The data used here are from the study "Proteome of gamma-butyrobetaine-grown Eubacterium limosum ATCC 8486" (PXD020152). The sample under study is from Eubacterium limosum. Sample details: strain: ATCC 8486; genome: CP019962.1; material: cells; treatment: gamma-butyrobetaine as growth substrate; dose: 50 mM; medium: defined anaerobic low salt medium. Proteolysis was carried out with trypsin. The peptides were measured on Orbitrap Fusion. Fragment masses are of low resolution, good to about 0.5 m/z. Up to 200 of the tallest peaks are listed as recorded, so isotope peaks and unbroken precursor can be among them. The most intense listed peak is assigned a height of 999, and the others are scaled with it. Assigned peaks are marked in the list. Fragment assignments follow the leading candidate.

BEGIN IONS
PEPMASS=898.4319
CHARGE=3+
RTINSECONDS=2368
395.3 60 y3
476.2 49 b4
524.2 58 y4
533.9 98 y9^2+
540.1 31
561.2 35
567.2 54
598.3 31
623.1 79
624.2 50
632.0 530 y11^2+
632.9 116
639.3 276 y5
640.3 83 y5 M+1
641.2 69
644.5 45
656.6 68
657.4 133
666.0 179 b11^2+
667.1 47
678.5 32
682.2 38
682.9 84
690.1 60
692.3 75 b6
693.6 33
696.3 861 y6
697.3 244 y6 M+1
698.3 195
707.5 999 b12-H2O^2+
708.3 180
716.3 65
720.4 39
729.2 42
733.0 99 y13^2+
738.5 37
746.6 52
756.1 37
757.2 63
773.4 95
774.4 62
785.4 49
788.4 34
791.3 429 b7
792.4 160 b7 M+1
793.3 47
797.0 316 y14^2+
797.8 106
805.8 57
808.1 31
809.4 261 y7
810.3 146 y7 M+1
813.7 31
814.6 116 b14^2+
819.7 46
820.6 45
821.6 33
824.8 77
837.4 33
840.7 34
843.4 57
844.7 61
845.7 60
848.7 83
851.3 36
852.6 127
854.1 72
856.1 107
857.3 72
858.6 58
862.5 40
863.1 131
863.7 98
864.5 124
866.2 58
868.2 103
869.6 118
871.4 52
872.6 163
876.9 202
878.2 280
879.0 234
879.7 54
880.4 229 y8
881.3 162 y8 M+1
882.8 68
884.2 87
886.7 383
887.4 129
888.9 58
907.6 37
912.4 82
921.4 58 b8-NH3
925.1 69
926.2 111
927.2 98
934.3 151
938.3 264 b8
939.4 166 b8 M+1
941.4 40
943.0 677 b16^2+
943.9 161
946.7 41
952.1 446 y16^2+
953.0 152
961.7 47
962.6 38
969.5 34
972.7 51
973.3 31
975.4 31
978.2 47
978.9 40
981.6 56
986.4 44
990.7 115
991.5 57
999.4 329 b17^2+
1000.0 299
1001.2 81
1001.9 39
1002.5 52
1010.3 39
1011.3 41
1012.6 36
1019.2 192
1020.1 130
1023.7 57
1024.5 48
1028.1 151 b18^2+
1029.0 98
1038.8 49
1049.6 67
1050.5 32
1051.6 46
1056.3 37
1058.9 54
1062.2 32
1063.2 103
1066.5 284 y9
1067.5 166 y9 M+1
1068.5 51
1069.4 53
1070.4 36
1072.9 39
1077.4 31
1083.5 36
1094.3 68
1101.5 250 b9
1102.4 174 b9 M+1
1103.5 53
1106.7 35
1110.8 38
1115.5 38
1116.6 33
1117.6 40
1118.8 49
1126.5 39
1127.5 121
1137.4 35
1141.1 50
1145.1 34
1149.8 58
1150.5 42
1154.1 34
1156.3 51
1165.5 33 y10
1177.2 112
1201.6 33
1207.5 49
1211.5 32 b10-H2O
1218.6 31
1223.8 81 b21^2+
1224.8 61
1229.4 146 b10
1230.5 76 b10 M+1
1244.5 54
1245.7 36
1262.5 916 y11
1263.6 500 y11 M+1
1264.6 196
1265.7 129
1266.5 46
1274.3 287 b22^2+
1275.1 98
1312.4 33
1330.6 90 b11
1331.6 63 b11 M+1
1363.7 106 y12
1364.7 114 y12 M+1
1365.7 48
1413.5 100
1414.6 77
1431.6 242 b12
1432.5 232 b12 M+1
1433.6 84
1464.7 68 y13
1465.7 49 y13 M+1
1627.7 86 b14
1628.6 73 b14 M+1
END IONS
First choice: FAEQTDVFYQTTPVWALGDEFTK (prob. 99%)
PTMs: none | Molecular formula: C126H177N27O39 | Calculated monoisotopic mass: 2692.2697 Da | Error: +1.5 ppm | Cleavages seen: 18 of 22 | Neutral mass: 2692.274 Da